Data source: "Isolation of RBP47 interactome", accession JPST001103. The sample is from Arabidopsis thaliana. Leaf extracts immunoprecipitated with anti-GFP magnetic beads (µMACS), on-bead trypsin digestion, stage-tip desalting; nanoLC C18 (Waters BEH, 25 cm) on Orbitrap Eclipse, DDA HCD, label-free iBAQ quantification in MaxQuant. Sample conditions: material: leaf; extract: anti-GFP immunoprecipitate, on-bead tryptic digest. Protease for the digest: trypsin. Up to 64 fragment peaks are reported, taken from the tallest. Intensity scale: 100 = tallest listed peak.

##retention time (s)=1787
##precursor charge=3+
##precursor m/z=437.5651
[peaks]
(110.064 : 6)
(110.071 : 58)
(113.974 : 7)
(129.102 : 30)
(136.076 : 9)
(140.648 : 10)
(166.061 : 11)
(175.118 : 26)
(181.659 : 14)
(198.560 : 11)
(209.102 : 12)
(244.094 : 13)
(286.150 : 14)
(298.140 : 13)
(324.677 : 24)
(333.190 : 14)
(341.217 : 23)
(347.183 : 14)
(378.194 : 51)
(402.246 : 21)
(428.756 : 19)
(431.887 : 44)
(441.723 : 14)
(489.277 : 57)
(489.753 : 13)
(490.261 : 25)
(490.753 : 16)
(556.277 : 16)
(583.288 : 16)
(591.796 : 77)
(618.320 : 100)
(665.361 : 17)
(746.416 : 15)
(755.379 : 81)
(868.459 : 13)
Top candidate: KADQLHESVQR - 99%
Modified residues: none; Molecular formula: C54H91N19O19; Precursor mass error: -0.3 ppm; Intensity explained: 69%; Bond coverage: 8 of 10; Residues the ladder does not order: D3-Q4, V9-Q10
Fragment assignments: y5 = 618.320; y6 = 755.379; y10(2+) = 591.796; imm H = 110.071; y4 = 489.277; y6(2+) = 378.194; prec-17(3+) = 431.887; y1 = 175.118; y3 = 402.246; y10-17(2+) = 583.288; y9(2+) = 556.277; y2-17 = 286.150; b6(2+) = 347.183; internal-DQ = 244.094; y7 = 868.459; y8-18(2+) = 489.753; b3-17 = 298.140